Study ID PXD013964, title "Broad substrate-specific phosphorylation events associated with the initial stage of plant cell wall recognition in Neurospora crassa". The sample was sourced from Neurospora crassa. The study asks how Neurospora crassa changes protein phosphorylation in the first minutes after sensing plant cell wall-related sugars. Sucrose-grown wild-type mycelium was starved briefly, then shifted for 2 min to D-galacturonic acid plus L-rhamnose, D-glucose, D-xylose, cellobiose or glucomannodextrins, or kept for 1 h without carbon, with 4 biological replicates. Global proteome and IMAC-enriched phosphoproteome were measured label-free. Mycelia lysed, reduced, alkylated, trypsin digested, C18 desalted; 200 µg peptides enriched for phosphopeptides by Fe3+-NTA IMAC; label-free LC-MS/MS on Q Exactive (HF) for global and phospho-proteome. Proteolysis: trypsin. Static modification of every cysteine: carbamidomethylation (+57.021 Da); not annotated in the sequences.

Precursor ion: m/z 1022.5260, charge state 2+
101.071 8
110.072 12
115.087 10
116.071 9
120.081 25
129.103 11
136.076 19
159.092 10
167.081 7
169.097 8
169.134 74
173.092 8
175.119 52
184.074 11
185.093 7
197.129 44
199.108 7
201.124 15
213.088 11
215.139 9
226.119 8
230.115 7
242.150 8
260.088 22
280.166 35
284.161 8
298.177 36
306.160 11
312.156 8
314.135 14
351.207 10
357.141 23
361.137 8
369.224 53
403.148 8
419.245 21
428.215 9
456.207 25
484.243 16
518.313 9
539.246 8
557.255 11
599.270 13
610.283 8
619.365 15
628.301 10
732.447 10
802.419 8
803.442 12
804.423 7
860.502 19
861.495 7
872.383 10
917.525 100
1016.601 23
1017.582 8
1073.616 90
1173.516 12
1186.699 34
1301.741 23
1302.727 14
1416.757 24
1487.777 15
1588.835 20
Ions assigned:
  175.119 y1 +R
  306.160 y2 +M
  419.245 y3 +L
  518.313 y4 +V
  619.365 y5 +T
  732.447 y6 +L
  860.502 y8 +GA
  917.525 y9 +G
  1016.601 y10 +V
  1073.616 y11 +G
  1186.699 y12 +L
  1301.741 y13 +D
  1416.757 y14 +D
  1487.777 y15 +A
  1588.835 y16 +T
  260.088 b3 +SGD
  357.141 b4 +P
  456.207 b5 +V
  557.255 b6 +T
  628.301 b7 +A
  539.246 b6-H2O
  610.283 b7-H2O
  428.215 a5
  169.134 int(PV-CO)
  173.092 int(TA)
  185.093 int(DP-CO)
  197.129 int(PV)
  201.124 int(VT)
  213.088 int(DP)
  215.139 int(LT)
  242.150 int(GAL)
  280.166 int(PVT-H2O)
  298.177 int(PVT)
  312.156 int(DPV)
  403.148 int(TADD)
  484.243 int(PVTAD)
  599.270 int(PVTADD)
Best candidate: SGDPVTADDLGVGGALTVLMR, 0.99
Modifications: none; Theoretical neutral mass: 2043.0307 Da; Error: +3.3 ppm; Matched intensity: 73%; Bond coverage: 17 of 20; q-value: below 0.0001; Protein's organism: Neurospora crassa; Measured neutral mass: 2043.037 Da; Order not fixed by the main ion series: S1-D3, G14-A15